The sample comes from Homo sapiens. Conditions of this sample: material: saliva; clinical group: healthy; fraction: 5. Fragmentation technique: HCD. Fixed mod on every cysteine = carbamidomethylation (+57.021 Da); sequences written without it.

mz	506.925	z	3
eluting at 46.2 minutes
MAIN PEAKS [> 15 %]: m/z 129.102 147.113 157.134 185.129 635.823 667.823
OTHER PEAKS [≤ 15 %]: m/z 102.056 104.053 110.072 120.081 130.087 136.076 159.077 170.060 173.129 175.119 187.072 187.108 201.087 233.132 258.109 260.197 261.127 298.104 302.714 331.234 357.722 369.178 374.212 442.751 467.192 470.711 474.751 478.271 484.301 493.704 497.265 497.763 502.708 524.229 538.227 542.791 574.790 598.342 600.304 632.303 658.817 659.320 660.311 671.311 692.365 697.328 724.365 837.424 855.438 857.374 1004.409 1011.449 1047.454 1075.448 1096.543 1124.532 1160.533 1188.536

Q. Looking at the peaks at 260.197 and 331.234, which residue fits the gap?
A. Measured gap 71.037 versus residue mass 71.037: a match to alanine (A).

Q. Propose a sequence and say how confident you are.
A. {"AIADAEQRGEM[Oxidation]ALK": "very strong, 99%"}

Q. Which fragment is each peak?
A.
- 147.113: y1 +K
- 260.197: y2 +L
- 331.234: y3 +A
- 478.271: y4 +M[Oxidation]
- 474.751: y8^2+
- 574.790: y10^2+ +AE
- 632.303: y11^2+ +D
- 667.823: y12^2+ +A
- 724.365: y13^2+ +I
- 185.129: b2 +AI
- 855.438: b8
- 1188.536: b11 +GEM[Oxidation]
- 129.102: y1-H2O
- 130.087: y1-NH3
- 442.751: y8-CH4SO^2+
- 542.791: y10-CH4SO^2+
- 600.304: y11-CH4SO^2+
- 635.823: y12-CH4SO^2+
- 658.817: y12-H2O^2+
- 692.365: y13-CH4SO^2+
- 837.424: b8-H2O
- 1124.532: b11-CH4SO
- 157.134: a2
- 1160.533: a11
- 159.077: internal AD-CO
- 187.072: internal AD
- 201.087: internal AE
- 258.109: internal EQ
- 102.056: E immonium
- 104.053: M immonium
- 659.320: y12-H2O^2+ M+1